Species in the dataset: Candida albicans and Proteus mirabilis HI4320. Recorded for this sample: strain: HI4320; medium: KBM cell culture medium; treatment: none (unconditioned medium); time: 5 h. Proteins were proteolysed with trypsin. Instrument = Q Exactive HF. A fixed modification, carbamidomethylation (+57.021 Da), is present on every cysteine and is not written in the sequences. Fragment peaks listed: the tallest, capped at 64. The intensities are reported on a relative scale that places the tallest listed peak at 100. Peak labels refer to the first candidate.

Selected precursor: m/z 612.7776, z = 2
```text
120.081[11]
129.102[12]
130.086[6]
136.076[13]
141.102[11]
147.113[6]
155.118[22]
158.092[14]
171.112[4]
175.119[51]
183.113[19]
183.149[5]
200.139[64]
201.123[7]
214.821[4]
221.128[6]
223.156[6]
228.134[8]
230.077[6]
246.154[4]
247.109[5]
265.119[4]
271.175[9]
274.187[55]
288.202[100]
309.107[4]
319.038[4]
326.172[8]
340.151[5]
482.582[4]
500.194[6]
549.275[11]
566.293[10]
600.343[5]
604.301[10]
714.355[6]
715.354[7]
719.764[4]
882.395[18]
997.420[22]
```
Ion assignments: 175.12 -> y1+, 288.20 -> y2+, 566.29 -> y4+, 882.40 -> y7+, 997.42 -> y8+, 228.13 -> b2+, 158.09 -> y1-NH3+, 271.18 -> y2-NH3+, 200.14 -> a2+, 230.08 -> int ND, 136.08 -> Y immonium
Interpretation: NIDSNDYDIR
Confidence in the match: almost certain, 99%
Modifications: none | Molecular formula: C50H77N15O21 | Theoretical neutral mass: 1223.5418 Da | Mass error: -1.0 ppm | Share of listed intensity explained: 55% | Backbone bonds with an ion: 5 of 9 | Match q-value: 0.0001 | From protein: site-specific DNA-methyltransferase (adenine-specific) (PMI3142, B4F0V5) | Position in protein: 369-378 | Species: Proteus mirabilis | Observed mass: 1223.541 Da | Order not shown by the fragments: N1-I2, S4-D6, Y7-D8